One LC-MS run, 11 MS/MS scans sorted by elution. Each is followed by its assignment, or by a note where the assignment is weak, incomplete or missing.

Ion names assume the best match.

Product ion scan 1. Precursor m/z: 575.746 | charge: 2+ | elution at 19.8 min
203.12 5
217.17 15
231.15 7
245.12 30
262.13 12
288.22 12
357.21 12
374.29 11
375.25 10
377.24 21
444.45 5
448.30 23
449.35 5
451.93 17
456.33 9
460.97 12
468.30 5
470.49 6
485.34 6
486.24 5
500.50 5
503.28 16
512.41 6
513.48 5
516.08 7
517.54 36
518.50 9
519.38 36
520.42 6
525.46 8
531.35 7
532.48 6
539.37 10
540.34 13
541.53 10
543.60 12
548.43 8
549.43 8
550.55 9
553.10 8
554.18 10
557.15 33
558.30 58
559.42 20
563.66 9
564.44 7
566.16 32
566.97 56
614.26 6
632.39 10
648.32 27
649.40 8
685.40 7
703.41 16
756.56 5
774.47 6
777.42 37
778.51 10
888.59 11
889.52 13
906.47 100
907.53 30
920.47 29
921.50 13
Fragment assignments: none made
Peptide call: none found
Measured neutral mass: 1149.477 Da

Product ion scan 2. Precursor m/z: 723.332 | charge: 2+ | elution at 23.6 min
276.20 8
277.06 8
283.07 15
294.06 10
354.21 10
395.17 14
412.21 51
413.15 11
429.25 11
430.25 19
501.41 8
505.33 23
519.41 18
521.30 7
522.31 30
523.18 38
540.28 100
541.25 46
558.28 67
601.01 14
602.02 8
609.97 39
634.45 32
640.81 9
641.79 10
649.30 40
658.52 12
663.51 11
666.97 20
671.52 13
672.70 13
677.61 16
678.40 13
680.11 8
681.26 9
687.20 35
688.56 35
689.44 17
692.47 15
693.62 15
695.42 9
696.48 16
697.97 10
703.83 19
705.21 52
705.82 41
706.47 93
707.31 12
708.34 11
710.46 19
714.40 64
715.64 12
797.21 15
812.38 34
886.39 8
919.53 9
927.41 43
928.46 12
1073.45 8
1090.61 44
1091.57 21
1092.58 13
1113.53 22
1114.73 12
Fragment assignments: y2 +EK 276.20 | y6 649.30 | y7 +Y 812.38 | y8 +D 927.41 | y9 +Y 1090.61 | y10++ +K 609.97 | y11++ +N 666.97 | b4 519.41 | b5 +D 634.45 | b9 1113.53 | y4-H2O 430.25 | y9-NH3 1073.45 | b4-H2O 501.41 | p-H2O++ 714.40 | y8 M+1 928.46 | y9 M+1 1091.57
Peptide call: LNKYDYSNN(+0.98)GEK, probability 90% or LNKYDYSN(+0.98)NGEK, probability 10%
Localization is not certain.
Modified residues: deamidation on N9; Calculated mass: 1444.6470 Da; Measured neutral mass: 1444.649 Da

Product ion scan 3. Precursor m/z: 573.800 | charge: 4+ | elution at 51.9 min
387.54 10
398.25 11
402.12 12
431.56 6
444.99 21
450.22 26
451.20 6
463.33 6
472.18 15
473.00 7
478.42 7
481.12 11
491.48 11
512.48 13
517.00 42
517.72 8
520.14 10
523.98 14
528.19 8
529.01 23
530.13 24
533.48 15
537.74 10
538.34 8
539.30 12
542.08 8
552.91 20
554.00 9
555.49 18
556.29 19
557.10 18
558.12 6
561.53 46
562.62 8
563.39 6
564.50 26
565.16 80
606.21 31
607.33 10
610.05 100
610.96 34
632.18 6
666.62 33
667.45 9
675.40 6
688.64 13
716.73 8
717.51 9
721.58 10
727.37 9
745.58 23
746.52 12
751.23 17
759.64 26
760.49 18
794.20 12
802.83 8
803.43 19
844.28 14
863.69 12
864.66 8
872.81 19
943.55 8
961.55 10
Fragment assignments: y4 450.22 | y6 +GV 606.21 | y9++ +SPA 431.56 | y11++ +DK 552.91 | y12++ +N 610.05 | y13++ +I 666.62 | y14+++ +T 478.42 | y15++ +G 745.58 | y16++ +N(+0.98) 802.83 | b7 803.43 | b9 +GT 961.55 | b16++ or y9-NH3 844.28 | y4 M+1 451.20 | y6 M+1 607.33
Peptide call: IPHLNLN(+0.98)GTINDKSPAGVSESK, probability 95%
Modified residues: deamidation on N7; Calculated mass: 2291.1757 Da; Measured neutral mass: 2291.171 Da

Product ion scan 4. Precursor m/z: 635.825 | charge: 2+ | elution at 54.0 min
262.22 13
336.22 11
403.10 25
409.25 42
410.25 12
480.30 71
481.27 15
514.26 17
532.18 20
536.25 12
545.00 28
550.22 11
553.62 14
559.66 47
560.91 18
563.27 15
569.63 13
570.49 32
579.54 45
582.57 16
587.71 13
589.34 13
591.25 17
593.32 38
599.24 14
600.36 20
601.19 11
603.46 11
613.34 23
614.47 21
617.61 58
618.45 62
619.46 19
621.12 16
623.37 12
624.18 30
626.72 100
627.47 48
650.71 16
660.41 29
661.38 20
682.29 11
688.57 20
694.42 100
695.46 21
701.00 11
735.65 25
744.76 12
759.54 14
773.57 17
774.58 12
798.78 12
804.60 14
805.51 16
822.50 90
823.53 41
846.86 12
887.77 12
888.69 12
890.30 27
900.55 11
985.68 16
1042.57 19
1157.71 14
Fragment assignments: y2 +SR 262.22 | y3 +F 409.25 | y4 +A 480.30 | y5 +L 593.32 | y6 +T 694.42 | y7 +Q 822.50 | y8 +Y 985.68 | y9 +G 1042.57 | y10 +N(+0.98) 1157.71 | y10++ 579.54 | b6-H2O 660.41 | p-H2O++ 626.72 | y3 M+1 410.25 | y4 M+1 481.27 | y6 M+1 695.46 | y7 M+1 823.53
Peptide call: LN(+0.98)GYQTLAFSR, probability 99%
Modified residues: deamidation on N2; Calculated mass: 1269.6354 Da; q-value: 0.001; Measured neutral mass: 1269.635 Da

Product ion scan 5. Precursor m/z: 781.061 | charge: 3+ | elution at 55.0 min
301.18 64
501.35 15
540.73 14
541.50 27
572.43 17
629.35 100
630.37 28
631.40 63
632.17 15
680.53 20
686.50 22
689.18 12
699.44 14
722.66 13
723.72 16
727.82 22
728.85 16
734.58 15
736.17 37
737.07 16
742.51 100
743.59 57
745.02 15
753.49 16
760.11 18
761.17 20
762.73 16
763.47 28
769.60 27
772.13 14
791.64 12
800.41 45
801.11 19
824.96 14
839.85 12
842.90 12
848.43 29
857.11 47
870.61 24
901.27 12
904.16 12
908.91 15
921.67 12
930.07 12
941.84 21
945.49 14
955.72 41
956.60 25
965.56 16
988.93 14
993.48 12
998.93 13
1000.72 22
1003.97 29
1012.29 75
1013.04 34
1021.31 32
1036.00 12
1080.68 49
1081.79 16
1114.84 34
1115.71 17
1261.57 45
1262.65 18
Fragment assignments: y3 +PGK 301.18 | y5 +SI 501.35 | y6 +A 572.43 | y7 +G 629.35 | y8 +I 742.51 | y9 +Q 870.61 | y11 +PL 1080.68 | y11++ 540.73 | y21++ 1114.84 | b6 699.44 | b11 1261.57 | b11++ 631.40 | b13++ +PL 736.17 | b14++ +Q 800.41 | b15++ +I 857.11 | b19++ 1021.31 | y10-H2O 965.56 | b18-H2O++ 955.72 | y7 M+1 630.37 | y8 M+1 743.59 | y11 M+1 1081.79 | b11 M+1 1262.65
Peptide call: IN(+0.98)NVEKADM(+15.99)NDPLQIGASIPGK, probability 45% or INN(+0.98)VEKADM(+15.99)NDPLQIGASIPGK, probability 30% or INNVEKADM(+15.99)N(+0.98)DPLQIGASIPGK, probability 5%
Localization is not certain.
Measured neutral mass: 2340.161 Da

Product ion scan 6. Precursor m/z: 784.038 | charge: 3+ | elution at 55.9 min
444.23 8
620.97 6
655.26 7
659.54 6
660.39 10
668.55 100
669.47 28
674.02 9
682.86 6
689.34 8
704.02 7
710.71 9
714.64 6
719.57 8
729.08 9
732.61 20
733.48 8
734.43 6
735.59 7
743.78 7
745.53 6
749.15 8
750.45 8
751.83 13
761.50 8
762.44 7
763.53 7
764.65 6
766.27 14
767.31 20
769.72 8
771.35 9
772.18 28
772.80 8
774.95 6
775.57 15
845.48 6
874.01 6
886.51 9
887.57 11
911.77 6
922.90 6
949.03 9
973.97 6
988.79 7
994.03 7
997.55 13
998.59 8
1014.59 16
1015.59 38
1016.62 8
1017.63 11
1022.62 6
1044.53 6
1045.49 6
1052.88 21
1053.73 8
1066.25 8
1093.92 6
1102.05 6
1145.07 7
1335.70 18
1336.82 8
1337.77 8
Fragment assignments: y13 1335.70 | y13++ 668.55 | y14++ +Q 732.61 | y20++ 1052.88 | y21++ +V 1102.05 | b9 1015.59 | b9-H2O 997.55 | b15++ or b7-NH3 771.35 | b8 or y17-H2O++ 887.57 | b9 M+1 1016.62 | y13 M+1 1336.82
Peptide call: M(+15.99)VPNTN(+0.98)NVQPGGNNSSLSFLDK, probability 15% or M(+15.99)VPNTNN(+0.98)VQPGGNNSSLSFLDK, probability 15% or M(+15.99)VPN(+0.98)TNNVQPGGNNSSLSFLDK, probability 15%
Localization is not certain.
Measured neutral mass: 2349.092 Da

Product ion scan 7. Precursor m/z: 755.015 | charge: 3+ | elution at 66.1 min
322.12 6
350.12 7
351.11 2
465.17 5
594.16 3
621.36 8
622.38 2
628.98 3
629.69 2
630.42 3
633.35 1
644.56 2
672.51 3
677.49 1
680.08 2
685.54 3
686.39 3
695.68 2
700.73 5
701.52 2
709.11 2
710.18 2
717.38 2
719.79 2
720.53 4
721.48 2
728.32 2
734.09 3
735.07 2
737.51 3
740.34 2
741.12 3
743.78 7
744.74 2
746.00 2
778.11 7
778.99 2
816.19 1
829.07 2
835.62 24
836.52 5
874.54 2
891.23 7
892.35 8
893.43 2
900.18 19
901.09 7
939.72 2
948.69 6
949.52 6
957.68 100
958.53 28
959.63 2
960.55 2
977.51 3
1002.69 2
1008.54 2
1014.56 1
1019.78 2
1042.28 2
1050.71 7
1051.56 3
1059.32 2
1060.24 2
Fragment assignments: y5 621.36 | y6 +V 720.53 | y8 +GD 892.35 | y11++ +HNL 628.98 | y12++ +L 685.54 | y14++ +GQ 778.11 | y16++ +EN(+0.98) 900.18 | y17++ +D 957.68 | b2 +YW 350.12 | b3 +D 465.17 | b4 +E 594.16 | b11++ 686.39 | a2 322.12 | y15++ or y7 835.62 | b2 M+1 351.11 | y5 M+1 622.38 | y8 M+1 893.43
Peptide call: YWDEN(+0.98)GQLHNLGDVPFETK, probability 90%
Modified residues: deamidation on N5; Calculated mass: 2262.0229 Da; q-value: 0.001; Measured neutral mass: 2262.023 Da

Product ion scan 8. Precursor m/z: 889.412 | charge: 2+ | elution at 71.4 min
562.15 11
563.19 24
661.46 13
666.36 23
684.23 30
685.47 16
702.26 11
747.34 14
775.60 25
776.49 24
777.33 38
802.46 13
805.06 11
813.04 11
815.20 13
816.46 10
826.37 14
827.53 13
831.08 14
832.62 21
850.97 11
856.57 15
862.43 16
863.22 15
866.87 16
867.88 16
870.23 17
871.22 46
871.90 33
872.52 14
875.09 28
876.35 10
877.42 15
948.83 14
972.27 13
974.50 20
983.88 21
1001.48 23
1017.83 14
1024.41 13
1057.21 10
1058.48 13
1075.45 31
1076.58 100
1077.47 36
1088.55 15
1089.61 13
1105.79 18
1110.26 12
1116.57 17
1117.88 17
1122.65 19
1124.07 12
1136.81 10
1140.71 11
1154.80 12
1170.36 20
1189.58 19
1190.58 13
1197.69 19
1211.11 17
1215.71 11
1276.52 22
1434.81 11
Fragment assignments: y5 563.19 | y7 +DV 777.33 | y9 +WI 1076.58 | y10 +I 1189.58 | y11 +S 1276.52 | y13 +GT 1434.81 | y14++ +D 775.60 | b7 702.26 | b9 +WI 1001.48 | b10 +D 1116.57 | b11 +V 1215.71 | y9-H2O 1058.48 | b7-H2O 684.23 | a10 1088.55 | y9 M+1 1077.47 | y10 M+1 1190.58
Peptide call: DIDGTSIWIDVDEN(+0.98)GK, probability 90%
Modified residues: deamidation on N14; Calculated mass: 1776.8054 Da; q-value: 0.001; Measured neutral mass: 1776.809 Da

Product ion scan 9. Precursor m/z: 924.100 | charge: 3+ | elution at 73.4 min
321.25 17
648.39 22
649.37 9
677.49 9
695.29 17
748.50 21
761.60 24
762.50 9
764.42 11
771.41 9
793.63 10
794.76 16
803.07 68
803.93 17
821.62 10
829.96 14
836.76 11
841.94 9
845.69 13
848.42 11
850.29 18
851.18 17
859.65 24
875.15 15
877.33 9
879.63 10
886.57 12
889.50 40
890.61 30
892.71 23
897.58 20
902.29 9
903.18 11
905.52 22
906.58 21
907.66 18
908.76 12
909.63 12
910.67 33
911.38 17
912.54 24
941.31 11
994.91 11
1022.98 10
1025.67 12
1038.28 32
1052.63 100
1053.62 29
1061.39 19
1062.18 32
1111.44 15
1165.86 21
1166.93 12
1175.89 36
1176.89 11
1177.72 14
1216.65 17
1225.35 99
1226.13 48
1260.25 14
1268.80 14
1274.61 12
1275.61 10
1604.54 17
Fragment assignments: y3 +SSK 321.25 | y6 +DLV 648.39 | y7 +L 761.60 | y8 +Q 889.50 | y9 +Y 1052.63 | y10 +I 1165.86 | y13++ +SNE 748.50 | y14++ +Y 829.96 | y17++ +QN(+0.98)S 994.91 | y18++ +S 1038.28 | b6 695.29 | b8 +SQ 910.67 | b9 +N(+0.98) 1025.67 | b14++ 803.07 | b16++ +IY 941.31 | b18++ +QL 1062.18 | b20++ +DL 1175.89 | b21++ +V 1225.35 | b7-H2O 764.42 | b21-H2O++ 1216.65 | b22-H2O++ 1260.25 | y6 M+1 649.37 | y7 M+1 762.50 | y9 M+1 1053.62 | y10 M+1 1166.93
Peptide call: AFDTLM(+15.99)SQN(+0.98)SYSNEIYQLDLVSSK, probability 50% or AFDTLM(+15.99)SQNSYSNEIYQLDLVSSK via the M+1 peak, probability 25% or AFDTLM(+15.99)SQ(+0.98)NSYSNEIYQLDLVSSK, probability 15% or AFDTLM(+15.99)SQNSYSN(+0.98)EIYQLDLVSSK, probability 5%
Measured neutral mass: 2769.278 Da

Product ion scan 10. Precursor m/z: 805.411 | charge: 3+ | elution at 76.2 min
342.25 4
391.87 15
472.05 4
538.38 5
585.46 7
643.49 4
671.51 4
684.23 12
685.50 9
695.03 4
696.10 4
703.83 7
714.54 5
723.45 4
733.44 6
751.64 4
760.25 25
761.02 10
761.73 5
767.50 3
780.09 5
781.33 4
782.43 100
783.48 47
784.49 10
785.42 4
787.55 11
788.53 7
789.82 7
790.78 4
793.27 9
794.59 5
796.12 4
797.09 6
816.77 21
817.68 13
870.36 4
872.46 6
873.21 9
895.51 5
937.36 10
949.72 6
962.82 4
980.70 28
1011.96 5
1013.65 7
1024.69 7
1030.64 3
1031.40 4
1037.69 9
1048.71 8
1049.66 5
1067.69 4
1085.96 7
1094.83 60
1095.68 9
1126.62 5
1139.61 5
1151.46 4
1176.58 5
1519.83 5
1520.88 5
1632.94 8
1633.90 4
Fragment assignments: y4 538.38 | y5 +F 685.50 | y6 +P 782.43 | y6++ 391.87 | y7 +I 895.51 | y8 +E 1024.69 | y9 +D 1139.61 | y11++ +KV 684.23 | y12++ +V 733.44 | y15++ +EN(+0.98)Y 937.36 | y16++ +S 980.70 | y18++ +DL 1094.83 | y19++ +I 1151.46 | b3 +LID 342.25 | b6 +LSE 671.51 | b8 +N(+0.98)Y 949.72 | b9 +V 1048.71 | b13 1519.83 | b13++ 760.25 | b14 +I 1632.94 | b14++ 816.77 | b9-H2O 1030.64 | b13-H2O++ 751.64 | a6 643.49 | y6 M+1 783.48 | b9 M+1 1049.66 | b13 M+1 1520.88 | b14 M+1 1633.90
Peptide call: LIDLSEN(+0.98)YVKVDEIPFDFTR, probability 75%
Measured neutral mass: 2413.211 Da

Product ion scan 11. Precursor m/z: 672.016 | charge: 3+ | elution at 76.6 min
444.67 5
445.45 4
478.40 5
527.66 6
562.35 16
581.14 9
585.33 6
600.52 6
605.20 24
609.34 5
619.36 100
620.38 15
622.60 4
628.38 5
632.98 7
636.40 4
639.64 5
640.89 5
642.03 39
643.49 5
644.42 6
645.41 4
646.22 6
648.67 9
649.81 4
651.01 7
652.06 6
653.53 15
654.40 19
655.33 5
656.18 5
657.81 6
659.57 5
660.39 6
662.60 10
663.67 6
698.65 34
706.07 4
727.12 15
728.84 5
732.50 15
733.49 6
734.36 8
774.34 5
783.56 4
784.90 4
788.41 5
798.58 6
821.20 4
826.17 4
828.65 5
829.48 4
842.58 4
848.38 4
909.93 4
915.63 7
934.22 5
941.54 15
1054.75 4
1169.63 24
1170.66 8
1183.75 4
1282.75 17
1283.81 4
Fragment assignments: y4 562.35 | y5 +G 619.36 | y6 +L 732.50 | y17++ 915.63 | b7 628.38 | b10 +AEI 941.54 | b11 +I 1054.75 | b12 +D 1169.63 | b13 +L 1282.75 | b13++ 642.03 | b14++ +L 698.65 | b15++ +G 727.12 | b16++ +E(+14.02) 798.58 | y5 M+1 620.38 | y6 M+1 733.49 | b12 M+1 1170.66 | b13 M+1 1283.81
Peptide call: ALGIGTDAEIIDLLGE(+14.02)DER, probability 60% or ALGIGTDAEIIDLLGEDE(+14.02)R, probability 25% or ALGIGTDAEIIDLLGED(+14.02)ER, probability 5%
Localization is not certain.
Protein match: DNA-directed RNA polymerase subunit beta (rpoB, Q18CF1); Measured neutral mass: 2013.026 Da

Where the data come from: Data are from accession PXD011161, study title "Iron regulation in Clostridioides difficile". Taxonomy: Clostridioides difficile 050-P50-2011. Cells lysed by sonication in urea/thiourea/CHAPS buffer, acetone precipitation, SDS-PAGE with lanes cut into 10 slices, in-gel trypsin digestion; nanoLC (self-packed C18, 80 min acetic acid/acetonitrile gradient) on an Orbitrap Elite. The proteins underwent trypsin digestion. Mass spectrometer LTQ Orbitrap Elite, fragmentation CID. MS2 resolution: low (0.5 m/z tolerance).